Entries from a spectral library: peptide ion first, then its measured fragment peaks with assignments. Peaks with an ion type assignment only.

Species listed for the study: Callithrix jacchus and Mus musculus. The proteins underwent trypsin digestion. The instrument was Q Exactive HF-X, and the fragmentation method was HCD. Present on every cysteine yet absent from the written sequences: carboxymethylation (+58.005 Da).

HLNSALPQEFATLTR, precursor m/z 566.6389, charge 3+
990.501=85 "b9"
965.500=95 "y8"
837.446=375 "y7"
715.383=122 "b7-H2O"
708.401=321 "y6"
636.345=502 "b6"
608.352=134 "a6"
561.336=303 "y5"
523.262=341 "b5"
505.249=194 "b5-H2O"
490.297=146 "y4"
355.160=316 "internal PQE"
251.150=234 "b2"
223.156=108 "a2"
175.119=283 "y1"
120.081=999 "immonium F"
Certainty: firm, 99%

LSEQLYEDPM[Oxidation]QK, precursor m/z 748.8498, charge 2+
1039.480=273 "y8"
926.389=480 "y7"
763.326=266 "y6"
634.283=147 "y5"
519.258=999 "y4"
458.223=270 "b4"
455.260=405 "y4-CH4SO"
345.140=260 "internal SEQ"
312.155=195 "b3-H2O"
258.144=124 "y2-NH3"
201.123=755 "b2"
183.113=180 "b2-H2O"
173.128=788 "a2"
147.112=433 "y1"
136.076=248 "immonium Y"
130.086=200 "y1-NH3"
129.102=822 "y1-H2O"
Certainty: firm, 99%